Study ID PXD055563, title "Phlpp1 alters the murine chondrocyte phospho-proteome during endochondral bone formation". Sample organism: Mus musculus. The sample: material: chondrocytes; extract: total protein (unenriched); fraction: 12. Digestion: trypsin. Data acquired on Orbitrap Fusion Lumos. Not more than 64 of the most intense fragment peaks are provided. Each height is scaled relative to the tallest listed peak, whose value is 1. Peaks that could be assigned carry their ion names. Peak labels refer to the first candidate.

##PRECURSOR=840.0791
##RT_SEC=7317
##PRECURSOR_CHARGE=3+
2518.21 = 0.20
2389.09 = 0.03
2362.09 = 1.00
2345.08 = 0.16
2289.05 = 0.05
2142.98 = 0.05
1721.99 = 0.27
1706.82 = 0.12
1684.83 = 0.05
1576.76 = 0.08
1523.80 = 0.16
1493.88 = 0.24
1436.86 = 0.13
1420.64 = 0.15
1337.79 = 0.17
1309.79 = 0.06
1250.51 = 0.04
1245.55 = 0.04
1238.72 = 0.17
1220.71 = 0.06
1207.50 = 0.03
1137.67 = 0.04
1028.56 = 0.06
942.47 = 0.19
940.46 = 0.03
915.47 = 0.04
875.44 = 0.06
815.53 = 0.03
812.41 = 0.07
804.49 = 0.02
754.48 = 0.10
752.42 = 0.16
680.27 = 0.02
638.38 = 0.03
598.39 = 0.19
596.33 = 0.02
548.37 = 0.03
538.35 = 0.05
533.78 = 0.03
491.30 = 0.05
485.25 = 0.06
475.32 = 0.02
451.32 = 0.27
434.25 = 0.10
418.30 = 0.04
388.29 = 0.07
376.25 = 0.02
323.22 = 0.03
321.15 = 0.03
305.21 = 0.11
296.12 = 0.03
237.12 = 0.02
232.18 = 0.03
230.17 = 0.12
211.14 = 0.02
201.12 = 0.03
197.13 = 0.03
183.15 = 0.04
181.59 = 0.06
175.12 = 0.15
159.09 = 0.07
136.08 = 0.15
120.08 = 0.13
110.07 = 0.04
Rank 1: unassigned
Observed mass: 2517.215 Da